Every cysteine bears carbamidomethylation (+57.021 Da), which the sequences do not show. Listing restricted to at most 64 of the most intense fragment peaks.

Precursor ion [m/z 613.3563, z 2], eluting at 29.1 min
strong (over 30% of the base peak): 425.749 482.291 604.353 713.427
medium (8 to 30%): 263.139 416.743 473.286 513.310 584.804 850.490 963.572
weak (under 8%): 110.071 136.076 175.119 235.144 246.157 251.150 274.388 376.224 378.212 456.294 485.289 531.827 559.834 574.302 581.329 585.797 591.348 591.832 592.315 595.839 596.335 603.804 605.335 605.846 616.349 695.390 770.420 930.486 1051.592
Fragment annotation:
y1 +R	175.12
y2 +A	246.16
y4 +PI	456.29
y5 +G	513.31
y7 +TV	713.43
y8 +H	850.49
y8++	425.75
y9 +I	963.57
y9++	482.29
y10++ +V	531.83
b2 +YV	263.14
b3 +I	376.22
b7	770.42
b10 +PIA	1051.59
y8-H2O++	416.74
y9-H2O++	473.29
b6-H2O	695.39
a2	235.14
precursor-H2O++	604.35
int(IH)	251.15
H immonium	110.07
Y immonium	136.08
Putative peptide: YVIHTVGPIAR
Certainty: high
Molecular formula: C57H92N16O14
Theoretical neutral mass: 1224.6979 Da
Matched intensity: 91%
Backbone bonds with an ion: 8 of 10

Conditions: Recorded for this sample: run type: standard. Fragmentation was carried out by HCD. These are synthetic peptides, not a digest.